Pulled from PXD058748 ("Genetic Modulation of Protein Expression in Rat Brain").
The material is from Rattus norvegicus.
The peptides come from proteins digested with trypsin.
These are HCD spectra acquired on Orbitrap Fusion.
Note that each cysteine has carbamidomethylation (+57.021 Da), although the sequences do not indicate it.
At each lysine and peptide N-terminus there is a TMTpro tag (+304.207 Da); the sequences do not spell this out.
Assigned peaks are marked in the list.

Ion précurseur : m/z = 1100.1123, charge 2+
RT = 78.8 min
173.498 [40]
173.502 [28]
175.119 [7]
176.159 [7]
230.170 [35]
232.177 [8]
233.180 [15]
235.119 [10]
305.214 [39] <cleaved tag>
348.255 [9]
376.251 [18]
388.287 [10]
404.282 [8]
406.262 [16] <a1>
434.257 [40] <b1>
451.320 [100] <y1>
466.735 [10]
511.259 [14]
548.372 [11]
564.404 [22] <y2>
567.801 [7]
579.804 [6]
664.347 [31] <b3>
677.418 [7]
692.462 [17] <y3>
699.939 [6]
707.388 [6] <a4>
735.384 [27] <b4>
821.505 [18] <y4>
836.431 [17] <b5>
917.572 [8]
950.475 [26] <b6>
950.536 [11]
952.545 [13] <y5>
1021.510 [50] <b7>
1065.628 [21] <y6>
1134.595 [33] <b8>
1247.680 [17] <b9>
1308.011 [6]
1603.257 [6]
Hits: {"ETEATNAILMEQIK": "99%"}
Elemental formula: C83[13C]14H165N19[15N]4O31S
Error: -0.6 ppm
Cleavages seen: 12 of 13
Source protein: GRIP and coiled-coil domain-containing protein 2 (Gcc2, D3ZZL9)
Measured neutral mass: 2198.210 Da
Residues the ladder does not order: T2-E3